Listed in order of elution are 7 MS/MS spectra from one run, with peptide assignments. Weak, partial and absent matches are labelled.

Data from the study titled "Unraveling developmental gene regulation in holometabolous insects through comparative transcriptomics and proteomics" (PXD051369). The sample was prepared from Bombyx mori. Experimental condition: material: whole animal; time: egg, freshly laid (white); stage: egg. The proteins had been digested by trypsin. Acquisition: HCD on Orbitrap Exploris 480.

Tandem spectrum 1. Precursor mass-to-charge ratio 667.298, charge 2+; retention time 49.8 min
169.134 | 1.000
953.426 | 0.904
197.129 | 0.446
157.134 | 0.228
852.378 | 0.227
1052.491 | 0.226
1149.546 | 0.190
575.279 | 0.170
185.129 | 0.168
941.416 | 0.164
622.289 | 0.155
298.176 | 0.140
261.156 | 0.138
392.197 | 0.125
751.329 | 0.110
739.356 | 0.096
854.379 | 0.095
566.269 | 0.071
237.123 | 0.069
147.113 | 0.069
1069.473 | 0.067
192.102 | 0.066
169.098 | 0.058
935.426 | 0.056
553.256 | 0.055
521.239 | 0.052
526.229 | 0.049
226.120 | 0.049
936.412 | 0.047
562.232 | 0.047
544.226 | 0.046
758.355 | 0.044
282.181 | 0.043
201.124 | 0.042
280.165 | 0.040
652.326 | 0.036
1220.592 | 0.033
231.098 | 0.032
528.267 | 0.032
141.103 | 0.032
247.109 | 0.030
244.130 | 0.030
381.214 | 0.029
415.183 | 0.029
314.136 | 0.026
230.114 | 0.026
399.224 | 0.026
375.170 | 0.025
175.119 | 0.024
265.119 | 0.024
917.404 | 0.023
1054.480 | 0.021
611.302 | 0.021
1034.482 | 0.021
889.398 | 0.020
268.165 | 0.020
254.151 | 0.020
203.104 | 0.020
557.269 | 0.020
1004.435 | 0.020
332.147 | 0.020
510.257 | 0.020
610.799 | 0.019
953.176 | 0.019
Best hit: YTQSN(deam)SVC(cam)FAR
Assignment confidence: 0.90
Other possibilities: none
PTMs: deamidation on N5 and carbamidomethylation on C8
Theoretical neutral mass: 1332.5769 Da
Backbone bonds with an ion: 7 of 10
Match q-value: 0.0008
Source protein: Bifunctional purine biosynthesis protein ATIC (A0A8R2HNV9)
Position in protein: 425-435
Peaks accounted for: y1 at 175.119, a2 at 237.123, b2-H2O at 247.109, b2 at 265.119, b3-H2O at 375.170, y4 at 553.256, y5 at 652.326, y6 at 739.356, y7 at 854.379, y8 at 941.416, y9 at 1069.473

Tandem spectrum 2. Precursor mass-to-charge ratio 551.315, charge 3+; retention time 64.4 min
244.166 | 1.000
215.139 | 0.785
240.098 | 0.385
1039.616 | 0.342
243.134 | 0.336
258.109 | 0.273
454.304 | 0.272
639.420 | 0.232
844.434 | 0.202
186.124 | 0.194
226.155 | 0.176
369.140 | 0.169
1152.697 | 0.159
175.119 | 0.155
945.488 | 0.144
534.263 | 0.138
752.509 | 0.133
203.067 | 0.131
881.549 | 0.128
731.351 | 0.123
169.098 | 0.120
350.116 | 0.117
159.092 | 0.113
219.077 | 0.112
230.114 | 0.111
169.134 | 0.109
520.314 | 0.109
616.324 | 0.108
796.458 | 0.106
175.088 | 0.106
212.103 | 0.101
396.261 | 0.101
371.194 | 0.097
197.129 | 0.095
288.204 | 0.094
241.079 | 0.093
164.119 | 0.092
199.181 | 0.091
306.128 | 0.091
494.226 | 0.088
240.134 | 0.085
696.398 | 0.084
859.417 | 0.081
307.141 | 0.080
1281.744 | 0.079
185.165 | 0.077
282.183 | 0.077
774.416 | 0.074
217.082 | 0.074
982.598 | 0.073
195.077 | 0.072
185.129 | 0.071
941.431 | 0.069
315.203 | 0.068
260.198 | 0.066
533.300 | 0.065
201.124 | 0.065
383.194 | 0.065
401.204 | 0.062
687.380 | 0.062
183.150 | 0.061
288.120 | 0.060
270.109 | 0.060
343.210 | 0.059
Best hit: IEQELGTEIK(cam)PIPK
Assignment confidence: 0.90
Other possibilities: none
PTMs: carbamidomethylation on K10
Theoretical neutral mass: 1650.9192 Da
Backbone bonds with an ion: 10 of 13
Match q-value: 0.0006
Source protein: RNA helicase (A0A8R2LZM7)
Position in protein: 409-422
Peaks accounted for: a2 at 215.139, y2-H2O at 226.155, int EQ-CO at 230.114, int EQ-H2O at 240.098, b2 at 243.134, y2 at 244.166, int EQ at 258.109, int GTE-H2O at 270.109, int GTE at 288.120, b3 at 371.194, int IK(cam)P at 396.261, int ELGT at 401.204, y4 at 454.304, y9++ at 520.314, y5 at 639.420, y12-H2O++ at 696.398, y6 at 752.509, y7 at 881.549, y8 at 982.598, y9 at 1039.616, y10 at 1152.697, y11 at 1281.744

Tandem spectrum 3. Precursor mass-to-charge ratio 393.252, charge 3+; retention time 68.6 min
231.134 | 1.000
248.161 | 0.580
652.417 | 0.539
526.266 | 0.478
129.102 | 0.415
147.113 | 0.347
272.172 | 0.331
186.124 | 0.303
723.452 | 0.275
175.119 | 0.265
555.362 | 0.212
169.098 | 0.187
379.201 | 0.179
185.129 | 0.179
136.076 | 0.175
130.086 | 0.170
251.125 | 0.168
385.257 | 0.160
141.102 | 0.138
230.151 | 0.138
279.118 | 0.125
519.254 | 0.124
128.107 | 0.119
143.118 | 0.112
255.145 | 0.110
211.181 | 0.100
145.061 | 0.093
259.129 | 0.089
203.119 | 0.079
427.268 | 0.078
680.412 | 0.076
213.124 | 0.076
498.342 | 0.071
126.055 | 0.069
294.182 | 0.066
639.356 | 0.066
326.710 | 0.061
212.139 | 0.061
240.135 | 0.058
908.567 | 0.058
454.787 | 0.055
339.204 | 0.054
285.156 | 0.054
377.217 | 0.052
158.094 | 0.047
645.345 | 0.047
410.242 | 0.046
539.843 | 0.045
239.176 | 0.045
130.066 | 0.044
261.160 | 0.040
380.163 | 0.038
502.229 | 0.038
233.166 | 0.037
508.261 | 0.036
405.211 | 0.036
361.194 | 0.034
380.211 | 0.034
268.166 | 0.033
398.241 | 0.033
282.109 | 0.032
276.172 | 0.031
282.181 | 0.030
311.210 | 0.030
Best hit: VGIK(cam)APGIIPR
Assignment confidence: 0.90
Other possibilities: none
PTMs: carbamidomethylation on K4
Theoretical neutral mass: 1176.7343 Da
Backbone bonds with an ion: 9 of 10
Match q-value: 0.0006
Source protein: ATP synthase subunit alpha (692926, Q2F5T3)
Position in protein: 170-180
Peaks accounted for: a2 at 129.102, y1-NH3 at 158.094, y1 at 175.119, y2-NH3 at 255.145, int PGI at 268.166, y2 at 272.172, y6++ at 326.710, int APGI at 339.204, y3 at 385.257, int GIK(cam)A at 427.268, y8++ at 454.787, y4 at 498.342, y10++ at 539.843, y5 at 555.362, y6 at 652.417, b7 at 680.412, y7 at 723.452, y8 at 908.567

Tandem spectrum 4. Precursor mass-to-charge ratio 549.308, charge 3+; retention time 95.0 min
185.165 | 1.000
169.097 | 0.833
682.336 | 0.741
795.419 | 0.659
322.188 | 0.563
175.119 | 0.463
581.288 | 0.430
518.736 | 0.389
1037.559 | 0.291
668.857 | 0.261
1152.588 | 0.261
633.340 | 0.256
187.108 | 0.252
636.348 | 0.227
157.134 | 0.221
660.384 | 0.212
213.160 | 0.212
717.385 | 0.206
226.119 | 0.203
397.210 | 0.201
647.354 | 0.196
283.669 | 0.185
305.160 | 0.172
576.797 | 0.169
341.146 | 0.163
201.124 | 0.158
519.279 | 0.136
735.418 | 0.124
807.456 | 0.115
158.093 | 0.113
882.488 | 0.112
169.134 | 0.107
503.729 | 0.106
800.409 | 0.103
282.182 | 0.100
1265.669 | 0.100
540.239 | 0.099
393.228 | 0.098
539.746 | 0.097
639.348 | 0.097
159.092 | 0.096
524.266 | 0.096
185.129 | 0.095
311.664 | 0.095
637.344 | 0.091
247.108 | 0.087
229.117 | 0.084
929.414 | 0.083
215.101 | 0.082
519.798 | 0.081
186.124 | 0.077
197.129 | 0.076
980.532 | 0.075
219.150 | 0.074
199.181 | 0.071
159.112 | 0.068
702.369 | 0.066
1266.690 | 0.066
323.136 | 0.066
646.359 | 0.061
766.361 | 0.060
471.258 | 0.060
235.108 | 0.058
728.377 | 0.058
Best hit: VIPALNGK(cm)LTGMAFR
Assignment confidence: 0.60
Other possibilities: none
Peaks accounted for: int AL-CO at 157.134, y1-NH3 at 158.093, int PA at 169.097, y1 at 175.119, int AL at 185.129, a2 at 185.165, b2 at 213.160, int IPA at 282.182, y2-NH3 at 305.160, y2 at 322.188, y3 at 393.228, int LNGK(cm) at 471.258, y4 at 524.266, y10++ at 576.797, y5 at 581.288, y11++ at 633.340, int PALNGK(cm) at 639.348, y12++ at 668.857, y6 at 682.336, y13++ at 717.385, y7 at 795.419, y10 at 1152.588, y11 at 1265.669

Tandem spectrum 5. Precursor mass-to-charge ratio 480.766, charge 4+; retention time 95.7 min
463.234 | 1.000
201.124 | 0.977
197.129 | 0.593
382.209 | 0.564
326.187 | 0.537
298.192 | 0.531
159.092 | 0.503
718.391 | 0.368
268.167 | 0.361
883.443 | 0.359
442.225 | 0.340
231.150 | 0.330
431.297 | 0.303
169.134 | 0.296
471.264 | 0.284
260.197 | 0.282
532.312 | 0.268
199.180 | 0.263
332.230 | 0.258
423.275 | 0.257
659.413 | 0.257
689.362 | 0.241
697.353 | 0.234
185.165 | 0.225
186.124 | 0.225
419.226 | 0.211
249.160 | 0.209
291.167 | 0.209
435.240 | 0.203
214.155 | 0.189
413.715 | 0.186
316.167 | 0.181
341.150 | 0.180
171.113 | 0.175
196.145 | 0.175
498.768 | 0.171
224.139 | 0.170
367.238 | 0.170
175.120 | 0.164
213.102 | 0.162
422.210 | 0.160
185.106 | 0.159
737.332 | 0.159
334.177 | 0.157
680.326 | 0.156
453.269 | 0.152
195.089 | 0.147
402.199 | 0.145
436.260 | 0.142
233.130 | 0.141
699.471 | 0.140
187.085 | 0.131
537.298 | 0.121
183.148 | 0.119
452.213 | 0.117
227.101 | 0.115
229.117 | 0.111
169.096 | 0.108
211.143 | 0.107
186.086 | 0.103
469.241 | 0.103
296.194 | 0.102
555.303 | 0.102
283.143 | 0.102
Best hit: DIKPENLLIGHNWELK picked at isotope +1
Assignment confidence: 0.99
Other possibilities: none
PTMs: none
Theoretical neutral mass: 1918.0312 Da
Backbone bonds with an ion: 7 of 15
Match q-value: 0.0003
Source protein: Aurora kinase (A0A8R2AQJ5)
Position in protein: 203-218
Peaks accounted for: imm(W) at 159.092, a2 at 201.124, b2 at 229.117, y2 at 260.197, y6++ at 413.715, b4-H2O at 436.260, y7++ at 442.225, int KPEN at 469.241, y8++ at 498.768, b6-NH3 at 680.326, y5 at 689.362, b6 at 697.353, y7 at 883.443

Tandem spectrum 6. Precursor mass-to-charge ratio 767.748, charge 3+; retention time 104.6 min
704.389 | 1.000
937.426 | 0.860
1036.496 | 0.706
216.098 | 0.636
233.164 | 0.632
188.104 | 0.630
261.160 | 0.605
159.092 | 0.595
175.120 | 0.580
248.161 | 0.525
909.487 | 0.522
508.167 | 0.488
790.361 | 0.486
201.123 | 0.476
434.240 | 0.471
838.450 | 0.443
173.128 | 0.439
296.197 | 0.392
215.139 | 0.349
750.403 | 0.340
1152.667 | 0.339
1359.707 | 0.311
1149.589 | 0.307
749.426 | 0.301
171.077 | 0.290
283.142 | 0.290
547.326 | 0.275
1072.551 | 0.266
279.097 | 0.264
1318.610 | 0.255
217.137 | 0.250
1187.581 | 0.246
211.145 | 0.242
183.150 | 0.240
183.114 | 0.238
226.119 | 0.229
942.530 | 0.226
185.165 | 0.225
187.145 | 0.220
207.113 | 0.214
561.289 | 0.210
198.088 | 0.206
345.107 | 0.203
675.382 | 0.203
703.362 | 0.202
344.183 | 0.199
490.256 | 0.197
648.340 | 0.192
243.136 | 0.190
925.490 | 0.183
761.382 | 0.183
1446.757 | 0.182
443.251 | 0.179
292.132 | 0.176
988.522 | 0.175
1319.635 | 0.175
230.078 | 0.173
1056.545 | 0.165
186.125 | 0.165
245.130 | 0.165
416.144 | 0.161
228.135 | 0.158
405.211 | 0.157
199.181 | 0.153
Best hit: VTLELGGK(cam)SPLVIFNDADVEK
Assignment confidence: 0.35
Other possibilities: none
Peaks accounted for: a2 at 173.128, b2-H2O at 183.114, b2 at 201.123, int LGG at 228.135, b3-H2O at 296.197, int TLE at 344.183, int NDAD at 416.144, b4 at 443.251, y4 at 490.256, y5 at 561.289, y7 at 790.361, b9-NH3 at 925.490, y8 at 937.426, b9 at 942.530, y10 at 1149.589, b11 at 1152.667, y12 at 1359.707, y13 at 1446.757

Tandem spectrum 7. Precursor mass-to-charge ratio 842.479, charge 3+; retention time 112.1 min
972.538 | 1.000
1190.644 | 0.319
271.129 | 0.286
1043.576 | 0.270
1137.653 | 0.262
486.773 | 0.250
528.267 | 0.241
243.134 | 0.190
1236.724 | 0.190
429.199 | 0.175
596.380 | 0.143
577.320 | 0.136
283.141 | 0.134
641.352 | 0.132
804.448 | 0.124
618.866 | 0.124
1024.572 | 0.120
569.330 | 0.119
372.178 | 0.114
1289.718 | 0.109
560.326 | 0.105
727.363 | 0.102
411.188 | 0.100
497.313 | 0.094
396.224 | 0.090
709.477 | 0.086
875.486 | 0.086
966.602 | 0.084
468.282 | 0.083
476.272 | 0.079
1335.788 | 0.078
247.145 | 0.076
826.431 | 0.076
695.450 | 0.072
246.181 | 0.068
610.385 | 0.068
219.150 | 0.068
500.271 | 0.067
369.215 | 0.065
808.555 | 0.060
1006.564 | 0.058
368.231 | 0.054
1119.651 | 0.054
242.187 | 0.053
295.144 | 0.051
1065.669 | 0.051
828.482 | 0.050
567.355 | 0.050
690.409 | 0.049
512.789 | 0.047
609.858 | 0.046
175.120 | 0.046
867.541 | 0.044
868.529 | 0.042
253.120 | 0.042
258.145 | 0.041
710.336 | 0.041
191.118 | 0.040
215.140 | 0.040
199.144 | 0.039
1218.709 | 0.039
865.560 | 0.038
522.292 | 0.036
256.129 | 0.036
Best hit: (ac)-VETGVLKPGTIVVFAPANITTEVK
Assignment confidence: 0.85
Other possibilities: none
PTMs: acetylation on the N-terminus
Theoretical neutral mass: 2524.4152 Da
Backbone bonds with an ion: 17 of 23
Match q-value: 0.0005
Peaks accounted for: int VV at 199.144, int TI at 215.140, int VF-CO at 219.150, int LK at 242.187, a2 at 243.134, y2 at 246.181, int VF at 247.145, b2-H2O at 253.120, int PGT at 256.129, int TGV at 258.145, b2 at 271.129, int PAN at 283.141, int PGTI at 369.215, b3 at 372.178, int PANI at 396.224, b4-H2O at 411.188, b4 at 429.199, int PGTIV at 468.282, y4 at 476.272, y9++ at 486.773, a5 at 500.271, b10++ at 512.789, y10++ at 522.292, b5 at 528.267, b11-H2O++ at 560.326, int PGTIVV at 567.355, b11++ at 569.330, y5 at 577.320, b12-H2O++ at 609.858, b12++ at 618.866, b6 at 641.352, y6 at 690.409, y7 at 804.448, y8 at 875.486, y9 at 972.538, b10-H2O at 1006.564, b10 at 1024.572, y10 at 1043.576, b11-H2O at 1119.651, b11 at 1137.653, y11 at 1190.644, b12-H2O at 1218.709, b12 at 1236.724, y12 at 1289.718, b13 at 1335.788